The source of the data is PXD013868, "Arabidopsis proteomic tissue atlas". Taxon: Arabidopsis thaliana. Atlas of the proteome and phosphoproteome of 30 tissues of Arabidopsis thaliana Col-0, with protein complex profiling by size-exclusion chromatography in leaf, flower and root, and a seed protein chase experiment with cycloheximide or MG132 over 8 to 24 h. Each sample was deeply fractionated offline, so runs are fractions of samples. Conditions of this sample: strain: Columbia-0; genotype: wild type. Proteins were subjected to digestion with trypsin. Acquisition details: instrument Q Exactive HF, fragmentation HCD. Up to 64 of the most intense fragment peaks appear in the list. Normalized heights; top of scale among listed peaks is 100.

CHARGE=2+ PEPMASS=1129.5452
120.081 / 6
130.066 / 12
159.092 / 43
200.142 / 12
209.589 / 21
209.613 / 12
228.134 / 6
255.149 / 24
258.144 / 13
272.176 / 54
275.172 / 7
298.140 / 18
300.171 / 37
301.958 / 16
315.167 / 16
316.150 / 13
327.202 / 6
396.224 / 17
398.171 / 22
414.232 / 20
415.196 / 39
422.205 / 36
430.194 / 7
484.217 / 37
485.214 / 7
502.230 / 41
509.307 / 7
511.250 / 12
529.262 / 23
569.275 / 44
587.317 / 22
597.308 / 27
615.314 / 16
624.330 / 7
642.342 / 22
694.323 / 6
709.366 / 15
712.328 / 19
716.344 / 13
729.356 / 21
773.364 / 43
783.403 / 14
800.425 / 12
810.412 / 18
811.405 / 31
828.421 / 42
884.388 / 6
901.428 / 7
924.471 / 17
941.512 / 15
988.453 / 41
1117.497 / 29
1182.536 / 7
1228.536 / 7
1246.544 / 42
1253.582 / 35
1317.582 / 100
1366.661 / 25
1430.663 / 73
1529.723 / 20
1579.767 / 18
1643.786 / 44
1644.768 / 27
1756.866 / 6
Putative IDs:
* WLDSINVIAEESQGFFM(+15.99)QK (confident)
Modifications: oxidation on M17
Molecular formula: C102H152N24O32S
Theoretical neutral mass: 2257.0725 Da
Share of listed intensity explained: 82%
Bonds covered: 16 of 18
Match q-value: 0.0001
Measured neutral mass: 2257.076 Da
Order not fixed by the main ion series: W1-L2, Q18-K19
Marked peaks:
1317.582: y(11)
1430.663: y(12)
272.176: a(2)
569.275: y(4)
1643.786: y(14)
773.364: y(6)
159.092: imm. W
828.421: b(7)
1246.544: y(10)
502.230: b(4)
988.453: y(8)
415.196: b(3)
484.217: b(4)-H2O
300.171: b(2)
422.205: y(3)
1253.582: y(11)-CH4SO
811.405: b(7)-NH3
1117.497: y(9)
597.308: b(5)-H2O
1366.661: y(12)-CH4SO
587.317: a(5)
729.356: b(6)
1529.723: y(13)
414.232: internal-SINV
712.328: b(6)-NH3
298.140: internal-LDS-H2O
810.412: b(7)-H2O
1579.767: y(14)-CH4SO
924.471: b(8)-NH3
615.314: b(5)
315.167: internal-SIN
941.512: b(8)
709.366: y(6)-CH4SO
258.144: y(2)-NH3
716.344: y(5)
316.150: internal-LDS
800.425: a(7)
901.428: y(7)
430.194: internal-DSIN
1228.536: y(10)-H2O
1182.536: y(10)-CH4SO
275.172: y(2)
120.081: imm. F
327.202: internal-INV
884.388: y(7)-NH3
1756.866: y(15)
228.134: internal-IN